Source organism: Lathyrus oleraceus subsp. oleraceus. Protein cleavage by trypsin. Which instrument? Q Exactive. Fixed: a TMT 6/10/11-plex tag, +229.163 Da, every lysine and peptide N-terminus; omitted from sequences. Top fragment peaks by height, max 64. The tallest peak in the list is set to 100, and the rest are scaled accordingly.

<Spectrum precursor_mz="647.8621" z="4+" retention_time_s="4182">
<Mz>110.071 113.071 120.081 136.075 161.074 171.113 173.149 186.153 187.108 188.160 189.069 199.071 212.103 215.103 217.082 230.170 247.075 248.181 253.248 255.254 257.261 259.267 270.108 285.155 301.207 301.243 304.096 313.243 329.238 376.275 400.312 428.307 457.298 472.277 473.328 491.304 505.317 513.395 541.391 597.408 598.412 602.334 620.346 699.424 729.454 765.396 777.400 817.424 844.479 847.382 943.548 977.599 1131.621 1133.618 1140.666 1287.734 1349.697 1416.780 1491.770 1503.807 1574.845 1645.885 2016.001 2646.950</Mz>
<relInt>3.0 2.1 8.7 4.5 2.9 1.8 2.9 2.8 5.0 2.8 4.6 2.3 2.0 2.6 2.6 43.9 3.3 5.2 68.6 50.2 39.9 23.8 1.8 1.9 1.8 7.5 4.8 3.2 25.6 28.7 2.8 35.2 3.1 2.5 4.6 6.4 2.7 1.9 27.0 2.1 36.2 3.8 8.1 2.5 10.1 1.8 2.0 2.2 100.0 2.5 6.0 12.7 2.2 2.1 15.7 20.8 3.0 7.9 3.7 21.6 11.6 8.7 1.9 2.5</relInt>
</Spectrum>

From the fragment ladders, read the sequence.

Since the precursor at m/z 647.8621 has charge 4+, its neutral mass is 2587.419 Da.

y ions, from the C-terminus, starting at water plus a proton (19.018):
y1 376.275: +357.257 = K(+229.16)
y2 491.304: +115.029 = D
y3 620.346: +129.042 = E
y4 977.599: +357.253 = K(+229.16)
y5 1140.666: +163.067 = Y
y6 1287.734: +147.068 = F
y7 1416.780: +129.046 = E
y8 1503.807: +87.027 = S
y9 1574.845: +71.038 = A
y10 1645.885: +71.040 = A
Gap between the last y ion and the whole peptide (MH+): 942.54 = a gap, not read here

With a proton (1.007) as the starting point, the b ladder from the N-terminus reads:
b1 329.238: +328.231 = V with the terminal +229.16
b2 428.307: +99.069 = V
b3 541.391: +113.084 = L/I
b4 598.412: +57.021 = G
b5 729.454: +131.042 = M
b6 844.479: +115.025 = D
b7 943.548: +99.069 = V

The sequence assigned to this spectrum is VVIGMDVAASEFYKEDK, and its computed mass is 2587.418 Da. The masses do not tell L from I, so that choice is not read from the ladders.

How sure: 0.99
Fragment assignments:
imm F: 120.081
imm Y: 136.075
internal-GM-CO: 161.074
internal-IG: 171.113
internal-DV-CO: 187.108
internal-GM: 189.069
internal-SE-H2O: 199.071
internal-DV: 215.103
internal-SE: 217.082
intact tag: 230.170
internal-MD: 247.075
a1: 301.243
internal-GMD: 304.096
b1: 329.238
y1: 376.275
a2: 400.312
b2: 428.307
y2: 491.304
a3: 513.395
b3: 541.391
b4: 598.412
y3-H2O: 602.334
y3: 620.346
b5: 729.454
internal-YKED: 765.396
b6: 844.479
b7: 943.548
y4: 977.599
y5: 1140.666
y6: 1287.734
y7: 1416.780
y8: 1503.807
y9: 1574.845
y10: 1645.885